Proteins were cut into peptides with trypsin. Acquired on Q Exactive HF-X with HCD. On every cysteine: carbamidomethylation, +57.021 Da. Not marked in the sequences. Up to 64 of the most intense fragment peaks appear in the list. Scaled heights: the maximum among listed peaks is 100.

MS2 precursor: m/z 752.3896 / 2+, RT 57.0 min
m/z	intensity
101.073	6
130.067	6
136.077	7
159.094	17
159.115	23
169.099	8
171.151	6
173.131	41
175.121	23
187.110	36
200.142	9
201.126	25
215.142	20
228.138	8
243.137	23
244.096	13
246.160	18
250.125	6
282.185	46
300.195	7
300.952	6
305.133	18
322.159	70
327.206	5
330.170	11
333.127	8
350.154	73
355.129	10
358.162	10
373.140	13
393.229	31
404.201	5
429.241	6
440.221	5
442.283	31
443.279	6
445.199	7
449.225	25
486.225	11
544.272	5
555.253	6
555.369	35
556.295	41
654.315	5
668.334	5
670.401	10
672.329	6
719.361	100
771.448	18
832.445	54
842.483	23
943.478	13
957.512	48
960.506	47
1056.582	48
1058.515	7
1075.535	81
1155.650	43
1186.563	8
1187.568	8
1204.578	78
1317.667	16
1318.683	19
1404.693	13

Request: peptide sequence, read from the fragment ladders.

Converting the precursor at m/z 752.3896 (2+) to neutral mass gives 1502.765 Da.

y ions: C-terminus first, starting mass water plus a proton (19.018):
y1 175.121: +156.103 = R
y2 246.160: +71.039 = A
y3 393.229: +147.069 = F
y4 556.295: +163.066 = Y
y5 719.361: +163.066 = Y
y6 832.445: +113.084 = L/I
y7 960.506: +128.061 = Q
y8 1075.535: +115.029 = D
y9 1204.578: +129.043 = E
y10 1317.667: +113.089 = L/I
y11 1404.693: +87.026 = S
Delta mass, final y ion to intact peptide (MH+): 99.08 = V

From a start of one proton (1.007), the b ions read from the N-terminal end:
b2 187.110: +186.103 = maybe S + V; order not shown
b3 300.195: +113.085 = L/I
b4 429.241: +129.046 = E
b5 544.272: +115.031 = D
b6 672.329: +128.057 = Q

Sequence matched: VSIEDQIYYFAR (theoretical mass 1502.741 Da). Caveat: nothing in these steps tells L from I.

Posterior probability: 99%
Peak labels: y1 175.121 | y2 246.160 | y3 393.229 | y4 556.295 | y5 719.361 | y6 832.445 | y7 960.506 | y8 1075.535 | y9 1204.578 | y10 1317.667 | y11 1404.693 | b2 187.110 | b3 300.195 | b4 429.241 | b5 544.272 | b6 672.329 | y7-17 943.478 | y8-17 1058.515 | y9-18 1186.563 | b2-18 169.099 | b3-18 282.185 | b6-18 654.315 | a2 159.115 | internal SI-28 173.131 | internal SI 201.126 | internal IE-28 215.142 | internal IE 243.137 | internal DQ 244.096 | internal SIE 330.170 | internal EDQ-18 355.129 | internal EDQ 373.140 | internal IYY 440.221 | internal SIED 445.199 | internal IEDQ 486.225 | imm(Q) 101.073 | imm(Y) 136.077 | y9-18 M+1 1187.568
Further peaks fit a co-eluting peptide: WYVVDATDIPLGR (2+, m/z 752.90): b2 350.154 | y4 442.283 | b3 449.225 | y5 555.369 | y6 670.401 | y7 771.448 | y8 842.483 | y9 957.512 | y10 1056.582 | y11 1155.650